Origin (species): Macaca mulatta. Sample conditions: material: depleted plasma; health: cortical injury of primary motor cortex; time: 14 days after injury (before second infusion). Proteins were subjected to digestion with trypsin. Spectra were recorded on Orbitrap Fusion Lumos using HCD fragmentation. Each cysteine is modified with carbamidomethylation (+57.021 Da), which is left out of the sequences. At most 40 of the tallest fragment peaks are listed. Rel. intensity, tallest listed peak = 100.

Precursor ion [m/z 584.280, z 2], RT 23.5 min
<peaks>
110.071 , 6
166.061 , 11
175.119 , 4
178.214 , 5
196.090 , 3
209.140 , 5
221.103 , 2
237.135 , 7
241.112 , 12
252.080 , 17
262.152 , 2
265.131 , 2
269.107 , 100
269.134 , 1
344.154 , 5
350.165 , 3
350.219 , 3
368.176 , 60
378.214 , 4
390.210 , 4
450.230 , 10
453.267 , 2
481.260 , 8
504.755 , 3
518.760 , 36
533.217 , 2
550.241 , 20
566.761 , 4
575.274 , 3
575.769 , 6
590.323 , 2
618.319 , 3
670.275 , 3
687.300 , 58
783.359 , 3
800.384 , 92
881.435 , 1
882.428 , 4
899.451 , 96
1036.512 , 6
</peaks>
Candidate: MHVLHCQSR (prob. 99%)
Modified residues: only the fixed ones
Bonds covered: 8 of 8
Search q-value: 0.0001
Residues whose order the peaks leave open: none
Labelled peaks:
<peaks>
110.071 , 6 <H immonium>
166.061 , 11 <n/a>
175.119 , 4 <y1>
178.214 , 5 <n/a>
196.090 , 3 <n/a>
209.140 , 5 <int(HV-CO)>
221.103 , 2 <n/a>
237.135 , 7 <int(HV)>
241.112 , 12 <a2>
252.080 , 17 <n/a>
262.152 , 2 <y2>
265.131 , 2 <n/a>
269.107 , 100 <b2>
269.134 , 1 <n/a>
344.154 , 5 <y5²⁺>
350.165 , 3 <b3-H2O>
350.219 , 3 <int(HVL)>
368.176 , 60 <b3>
378.214 , 4 <n/a>
390.210 , 4 <y3>
450.230 , 10 <y7²⁺>
453.267 , 2 <a4>
481.260 , 8 <b4>
504.755 , 3 <n/a>
518.760 , 36 <y8²⁺>
533.217 , 2 <y4-NH3>
550.241 , 20 <y4>
566.761 , 4 <n/a>
575.274 , 3 <p-H2O²⁺>
575.769 , 6 <p-NH3²⁺>
590.323 , 2 <a5>
618.319 , 3 <b5>
670.275 , 3 <y5-NH3>
687.300 , 58 <y5>
783.359 , 3 <y6-NH3>
800.384 , 92 <y6>
881.435 , 1 <y7-H2O>
882.428 , 4 <y7-NH3>
899.451 , 96 <y7>
1036.512 , 6 <y8>
</peaks>